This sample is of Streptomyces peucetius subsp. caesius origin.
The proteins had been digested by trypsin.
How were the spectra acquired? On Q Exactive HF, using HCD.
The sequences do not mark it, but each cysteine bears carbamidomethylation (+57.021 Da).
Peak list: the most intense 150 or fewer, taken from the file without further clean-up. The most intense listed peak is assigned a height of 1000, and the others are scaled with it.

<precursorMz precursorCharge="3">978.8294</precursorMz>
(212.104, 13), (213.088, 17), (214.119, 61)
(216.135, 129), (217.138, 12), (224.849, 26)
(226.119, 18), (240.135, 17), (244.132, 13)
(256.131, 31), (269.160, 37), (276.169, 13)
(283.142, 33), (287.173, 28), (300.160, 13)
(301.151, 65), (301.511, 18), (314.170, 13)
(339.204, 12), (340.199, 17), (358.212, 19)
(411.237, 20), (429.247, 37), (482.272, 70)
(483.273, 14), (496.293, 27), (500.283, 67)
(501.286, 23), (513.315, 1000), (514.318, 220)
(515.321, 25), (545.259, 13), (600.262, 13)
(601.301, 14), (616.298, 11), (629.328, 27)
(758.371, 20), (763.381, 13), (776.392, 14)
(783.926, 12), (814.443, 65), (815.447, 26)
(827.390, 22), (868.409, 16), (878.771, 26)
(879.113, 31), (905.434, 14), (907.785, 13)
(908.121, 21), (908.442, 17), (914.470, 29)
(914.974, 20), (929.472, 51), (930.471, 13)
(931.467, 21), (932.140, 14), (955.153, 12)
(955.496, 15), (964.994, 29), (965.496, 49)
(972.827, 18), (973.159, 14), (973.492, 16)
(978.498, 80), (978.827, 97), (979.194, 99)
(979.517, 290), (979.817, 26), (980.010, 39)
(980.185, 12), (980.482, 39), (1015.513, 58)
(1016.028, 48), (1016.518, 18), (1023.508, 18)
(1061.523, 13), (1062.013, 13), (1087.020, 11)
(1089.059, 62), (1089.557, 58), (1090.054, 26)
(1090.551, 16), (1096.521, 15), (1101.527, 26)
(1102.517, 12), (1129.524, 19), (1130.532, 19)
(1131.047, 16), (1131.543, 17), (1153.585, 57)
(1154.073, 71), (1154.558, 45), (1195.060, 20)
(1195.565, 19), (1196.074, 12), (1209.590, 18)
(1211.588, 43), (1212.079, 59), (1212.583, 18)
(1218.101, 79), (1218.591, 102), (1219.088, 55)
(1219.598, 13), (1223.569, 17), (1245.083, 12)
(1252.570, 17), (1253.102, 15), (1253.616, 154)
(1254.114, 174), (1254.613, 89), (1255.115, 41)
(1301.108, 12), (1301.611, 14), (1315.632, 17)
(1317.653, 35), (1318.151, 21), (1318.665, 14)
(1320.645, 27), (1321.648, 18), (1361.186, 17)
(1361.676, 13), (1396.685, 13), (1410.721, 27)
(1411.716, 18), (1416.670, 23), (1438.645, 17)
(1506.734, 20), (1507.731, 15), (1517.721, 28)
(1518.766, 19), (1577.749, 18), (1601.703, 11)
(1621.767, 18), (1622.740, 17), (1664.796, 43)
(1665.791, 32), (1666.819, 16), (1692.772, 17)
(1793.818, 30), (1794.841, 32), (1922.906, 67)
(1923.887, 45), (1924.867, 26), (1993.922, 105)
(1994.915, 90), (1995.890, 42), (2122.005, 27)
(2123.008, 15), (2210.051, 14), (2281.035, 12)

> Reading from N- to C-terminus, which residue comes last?
R (arginine).

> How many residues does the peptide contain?
It has 29 residues.

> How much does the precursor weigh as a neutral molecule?
2933.466 Da, calculated as (m/z − 1.00728) × 3.

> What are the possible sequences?
AAASKAEEFTTGGFRPVIGDDSVDPAAVR (prob. 0.99)

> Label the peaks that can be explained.
513.315 (y5), 514.318 (y5 iso1), 1254.114 (y24++ iso1), 1253.616 (y24++), 216.135 (SK internal), 978.827 (prec+++), 1254.613 (y24++ iso2), 1218.101 (y23++), 1154.073 (b23++), 482.272 (b6-H2O), 500.283 (b6), 814.443 (y8), 301.151 (b4), 1089.059 (y21++), 214.119 (b3), 1212.079 (b24++ iso1), 1089.557 (y21++ iso1), 1015.513 (y20++), 1153.585 (y22++), 929.472 (y9), 965.496 (y19++ iso1), 1211.588 (b24++), 1255.115 (y24++ iso3), 269.160 (ASK-H2O internal), 429.247 (b5), 1317.653 (y25++), 283.142 (b4-H2O), 964.994 (y19++), 914.470 (y18++), 287.173 (ASK internal), 629.328 (b7), 496.293 (y5-NH3), 1410.721 (y14), 1101.527 (y11), 1090.054 (y21++ iso2), 815.447 (y8 iso1), 515.321 (y5 iso2), 501.286 (b6 iso1), 931.467 (y27+++), 908.121 (y26+++ iso1), 1318.151 (y25++ iso1), 758.371 (b8), 411.237 (b5-H2O), 1506.734 (b15-H2O), 914.974 (y18++ iso1), 972.827 (prec-H2O+++), 1411.716 (y14 iso1), 1212.583 (b24++ iso2), 1209.590 (y23-NH3++), 213.088 (DP internal), 1361.186 (y26++), 240.135 (PAA internal), 973.492 (prec-H2O+++ iso2), 1090.551 (y21++ iso3), 1507.731 (b15-H2O iso1), 483.273 (b6-H2O iso1), 973.159 (prec-H2O+++ iso1), 905.434 (b9), 1396.685 (y27++), 930.471 (y9 iso1), 545.259 (b11-H2O++), 907.785 (y26+++), 1361.676 (y26++ iso1), 955.153 (y28+++), 783.926 (y15++), 339.204 (PAAV internal), 217.138 (SK internal iso1), 1245.083 (y24-NH3++)